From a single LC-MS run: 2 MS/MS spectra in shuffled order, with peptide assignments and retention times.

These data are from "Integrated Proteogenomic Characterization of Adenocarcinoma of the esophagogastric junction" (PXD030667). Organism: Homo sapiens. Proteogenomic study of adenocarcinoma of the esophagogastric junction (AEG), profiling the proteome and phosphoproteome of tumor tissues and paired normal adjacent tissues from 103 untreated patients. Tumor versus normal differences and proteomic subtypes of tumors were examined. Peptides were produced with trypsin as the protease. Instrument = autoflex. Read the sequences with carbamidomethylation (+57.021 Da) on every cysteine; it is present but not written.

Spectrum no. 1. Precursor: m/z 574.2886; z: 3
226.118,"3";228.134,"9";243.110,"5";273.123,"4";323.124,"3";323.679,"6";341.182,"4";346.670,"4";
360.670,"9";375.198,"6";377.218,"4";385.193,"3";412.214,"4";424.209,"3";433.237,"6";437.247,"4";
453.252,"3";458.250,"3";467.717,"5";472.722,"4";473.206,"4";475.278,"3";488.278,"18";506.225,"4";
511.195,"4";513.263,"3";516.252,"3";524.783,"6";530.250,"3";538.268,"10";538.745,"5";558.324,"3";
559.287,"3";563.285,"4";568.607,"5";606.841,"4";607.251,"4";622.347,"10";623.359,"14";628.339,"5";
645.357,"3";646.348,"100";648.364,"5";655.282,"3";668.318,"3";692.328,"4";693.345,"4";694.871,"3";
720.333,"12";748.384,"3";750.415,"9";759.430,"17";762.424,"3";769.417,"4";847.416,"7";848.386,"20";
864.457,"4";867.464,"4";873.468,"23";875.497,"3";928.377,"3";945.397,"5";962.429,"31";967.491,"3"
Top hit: DKVS(+79.97)PLQNLASINNK
Assignment confidence: 0.99
Peak annotations:
375.198	y3
488.278	y4
646.348	y6
323.679	y6++
759.430	y7
873.468	y8
437.247	y8++
607.251	b5
720.333	b6
360.670	b6++
848.386	b7
962.429	b8
538.268	b9++
628.339	y6-H2O
226.118	b2-H2O
412.214	b4-H3PO4
622.347	b6-H3PO4
750.415	b7-H3PO4
864.457	b8-H3PO4
945.397	b8-NH3
472.722	b8-H2O++
473.206	b8-NH3++
524.783	b10-H3PO4++
568.607	parent-NH3+++
228.134	internal NL
243.110	internal QN
Eluted at 42.5 min

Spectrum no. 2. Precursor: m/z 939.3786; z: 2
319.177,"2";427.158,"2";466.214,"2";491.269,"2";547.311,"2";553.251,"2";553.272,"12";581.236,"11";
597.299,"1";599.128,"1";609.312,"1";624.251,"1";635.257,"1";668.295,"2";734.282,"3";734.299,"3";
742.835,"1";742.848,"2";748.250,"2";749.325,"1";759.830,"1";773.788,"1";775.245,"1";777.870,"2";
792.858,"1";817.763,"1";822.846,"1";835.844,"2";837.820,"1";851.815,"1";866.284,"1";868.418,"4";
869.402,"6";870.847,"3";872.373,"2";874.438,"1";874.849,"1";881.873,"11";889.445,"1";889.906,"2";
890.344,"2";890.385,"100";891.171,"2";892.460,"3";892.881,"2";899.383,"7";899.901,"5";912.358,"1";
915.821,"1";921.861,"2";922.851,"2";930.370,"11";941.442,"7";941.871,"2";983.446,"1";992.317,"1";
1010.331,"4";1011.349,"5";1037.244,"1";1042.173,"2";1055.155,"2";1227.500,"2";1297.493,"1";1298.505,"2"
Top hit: HGRDDS(+79.97)FDSLDSFGSR
Assignment confidence: 0.99
Peak annotations:
319.177	y3
553.272	y5
668.295	y6
868.418	y8
983.446	y9
1297.493	y11
870.847	y15++
466.214	b4
581.236	b5
748.250	b6
1010.331	b8
912.358	b8-H3PO4
992.317	b8-H2O
1227.500	b11-H3PO4
759.830	b14-H3PO4++
553.251	a5
890.385	parent-H3PO4++
930.370	parent-H2O++
Eluted at 36.4 min